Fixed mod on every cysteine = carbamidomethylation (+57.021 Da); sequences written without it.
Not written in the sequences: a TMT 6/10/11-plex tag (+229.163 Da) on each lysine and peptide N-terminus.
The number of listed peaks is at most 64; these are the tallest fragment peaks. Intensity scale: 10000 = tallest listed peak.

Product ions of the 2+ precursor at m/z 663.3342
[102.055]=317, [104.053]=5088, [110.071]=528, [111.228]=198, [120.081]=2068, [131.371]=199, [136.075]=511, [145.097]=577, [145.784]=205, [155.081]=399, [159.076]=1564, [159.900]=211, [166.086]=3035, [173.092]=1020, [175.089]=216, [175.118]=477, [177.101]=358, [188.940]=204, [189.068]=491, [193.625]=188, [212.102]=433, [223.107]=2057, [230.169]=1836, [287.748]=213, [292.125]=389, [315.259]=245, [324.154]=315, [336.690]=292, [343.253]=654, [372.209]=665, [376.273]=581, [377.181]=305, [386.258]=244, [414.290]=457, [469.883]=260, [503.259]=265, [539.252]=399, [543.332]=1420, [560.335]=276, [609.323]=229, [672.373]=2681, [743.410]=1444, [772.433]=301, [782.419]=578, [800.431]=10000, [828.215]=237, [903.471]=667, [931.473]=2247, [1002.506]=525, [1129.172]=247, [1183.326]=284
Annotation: 166.09 = y1 +F | 223.11 = y2 +G | 324.15 = y3 +T | 343.25 = b1 +L | 414.29 = b2 +A | 543.33 = b3 +E | 672.37 = b4 +E | 743.41 = b5 +A | 800.43 = b6 +G | 931.47 = b7 +M | 1002.51 = b8 +A | 377.18 = y4-H2O | 782.42 = b6-H2O | 315.26 = a1 | 772.43 = a6 | 903.47 = a7 | 145.10 = int AT-CO | 155.08 = int AT-H2O | 159.08 = int TG | 173.09 = int AT | 189.07 = int GM | 102.06 = immonium E | 104.05 = immonium M | 120.08 = immonium F | 230.17 = tag ion
Match: LAEEAGMATGF
Confidence in the match: 0.99
Runners-up: none close
PTMs: only the fixed ones
Elemental formula: C55[13C]4H93N12[15N]O19S
Calculated mass: 1324.6536 Da
Precursor error: +0.2 ppm
Share of listed intensity explained: 83%
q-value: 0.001
Source protein: alkaline phosphatase (NEMVEDRAFT_v1g162264, A7RSL3)
Location: 158-168
Protein's organism: Nematostella vectensis
Measured neutral mass: 1324.654 Da
Specificity: one end was not made by the enzyme
Order taken from the database: none

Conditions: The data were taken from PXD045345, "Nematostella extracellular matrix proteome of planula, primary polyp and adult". Species of origin: Nematostella vectensis. Experimental condition: material: decellularized mesoglea (extracellular matrix). Protein digestion was performed with trypsin. Note that the instrument was Q Exactive.